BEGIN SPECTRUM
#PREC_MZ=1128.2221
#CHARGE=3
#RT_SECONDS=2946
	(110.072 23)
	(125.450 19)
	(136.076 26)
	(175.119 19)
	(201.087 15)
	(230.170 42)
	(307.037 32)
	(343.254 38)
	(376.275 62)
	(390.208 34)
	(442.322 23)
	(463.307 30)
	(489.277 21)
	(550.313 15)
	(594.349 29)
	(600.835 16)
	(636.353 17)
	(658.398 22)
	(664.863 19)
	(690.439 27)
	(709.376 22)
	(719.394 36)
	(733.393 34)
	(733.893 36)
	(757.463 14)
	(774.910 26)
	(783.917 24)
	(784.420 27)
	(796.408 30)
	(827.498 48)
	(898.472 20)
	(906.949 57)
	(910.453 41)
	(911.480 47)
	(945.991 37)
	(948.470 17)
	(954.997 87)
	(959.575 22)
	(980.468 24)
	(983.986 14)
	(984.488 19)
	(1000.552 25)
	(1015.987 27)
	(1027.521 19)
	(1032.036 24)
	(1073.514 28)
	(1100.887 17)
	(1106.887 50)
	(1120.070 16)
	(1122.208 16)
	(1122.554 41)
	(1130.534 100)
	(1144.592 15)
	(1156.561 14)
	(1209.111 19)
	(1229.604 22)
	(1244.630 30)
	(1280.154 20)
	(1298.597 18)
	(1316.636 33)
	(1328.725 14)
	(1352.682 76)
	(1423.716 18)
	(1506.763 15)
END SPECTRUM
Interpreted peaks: 175.119 (y1), 390.208 (y3), 489.277 (y4), 898.472 (y7), 1027.521 (y8), 1156.561 (y9), 1352.682 (y11), 1423.716 (y12), 343.254 (b1), 442.322 (b2), 690.439 (b4), 827.498 (b5), 600.835 (b8^2), 636.353 (b9^2), 1328.725 (b10), 664.863 (b10^2), 733.393 (b11^2), 783.917 (b12^2), 906.949 (b14^2), 980.468 (b15^2), 1015.987 (b16^2), 1506.763 (y13-CH4SO), 774.910 (b12-H2O^2), 1106.887 (precursor-CH4SO^3), 1122.208 (precursor-H2O^3), 201.087 (int(EA)), 110.072 (Imm-H), 136.076 (Imm-Y), 230.170 (tag ion), 733.893 (b11^2+i), 784.420 (b12^2+i)
Call: [TMT6plex]-LVFTHPFEAGHTMDM[Oxidation]APVEEFYVVSQR
How sure: very high
Modified residues: a TMT 6/10/11-plex tag on the N-terminus and oxidation on M15
Share of listed intensity explained: 46%
Protein match: DUF4198 domain-containing protein (DQK91_18590, A0A6P1ZCS2)
Location: 42-68
Species: Oceanidesulfovibrio marinus
Stretches of unproven order: F3-T4, P6-E8, M13-D14, P17-V18, F21-V23, S25-Q26

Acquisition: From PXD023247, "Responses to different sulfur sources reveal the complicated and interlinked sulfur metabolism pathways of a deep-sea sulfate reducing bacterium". Taxonomy: Oceanidesulfovibrio marinus. Recorded for this sample: run type: fraction series; strain: CS1; material: cells. Digestion protease: trypsin. Which instrument and fragmentation? Q Exactive Plus and HCD.